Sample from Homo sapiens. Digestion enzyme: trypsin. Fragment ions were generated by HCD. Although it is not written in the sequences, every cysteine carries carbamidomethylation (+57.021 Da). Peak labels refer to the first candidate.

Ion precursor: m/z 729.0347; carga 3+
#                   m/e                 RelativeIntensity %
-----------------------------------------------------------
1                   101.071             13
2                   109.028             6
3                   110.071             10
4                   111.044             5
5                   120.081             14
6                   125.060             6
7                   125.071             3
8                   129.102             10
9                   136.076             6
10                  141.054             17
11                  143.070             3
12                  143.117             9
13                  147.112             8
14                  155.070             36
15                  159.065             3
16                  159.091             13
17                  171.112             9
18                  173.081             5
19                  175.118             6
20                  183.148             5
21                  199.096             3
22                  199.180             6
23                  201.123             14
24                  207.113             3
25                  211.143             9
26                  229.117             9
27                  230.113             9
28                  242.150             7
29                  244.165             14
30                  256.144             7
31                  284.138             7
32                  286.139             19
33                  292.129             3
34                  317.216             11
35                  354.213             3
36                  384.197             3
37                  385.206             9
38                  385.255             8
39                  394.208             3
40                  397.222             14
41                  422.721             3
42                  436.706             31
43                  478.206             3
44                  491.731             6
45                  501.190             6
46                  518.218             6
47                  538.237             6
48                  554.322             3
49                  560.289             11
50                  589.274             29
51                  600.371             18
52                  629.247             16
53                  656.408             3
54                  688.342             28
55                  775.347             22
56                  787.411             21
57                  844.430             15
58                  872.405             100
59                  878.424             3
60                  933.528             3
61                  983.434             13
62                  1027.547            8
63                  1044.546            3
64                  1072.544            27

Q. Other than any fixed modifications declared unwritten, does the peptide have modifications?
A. No, none to report.

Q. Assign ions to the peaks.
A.
ion	m/z
Q immonium	101.07
y1-18	129.10
Y immonium	136.08
internal-GL-28	143.12
y1	147.11
W immonium	159.09
internal-GL	171.11
a2	183.15
internal-LD-28	201.12
b2	211.14
internal-LD	229.12
internal-LQ	242.15
y2	244.17
internal-PW-28	256.14
internal-PW	284.14
internal-GLD	286.14
internal-YQ	292.13
y3-18	354.21
internal-VGLD	385.21
b3	397.22
y7^2	436.71
internal-WYQ	478.21
internal-PWGC	501.19
b4	560.29
y5	589.27
internal-PWGCQ	629.25
b5	688.34
y6	775.35
b6	787.41
b7	844.43
y7	872.41
y8-17	983.43
a9	1044.55
b9	1072.54

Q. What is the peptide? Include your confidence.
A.
1) PLWYQVGLDLQPWGCQPK [near certain]

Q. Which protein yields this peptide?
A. Transmembrane protein 89 (TMEM89, A2RUT3), residues 26 to 43.

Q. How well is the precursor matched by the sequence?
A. Theoretical m/z = 729.0348, thus error = -0.2 ppm.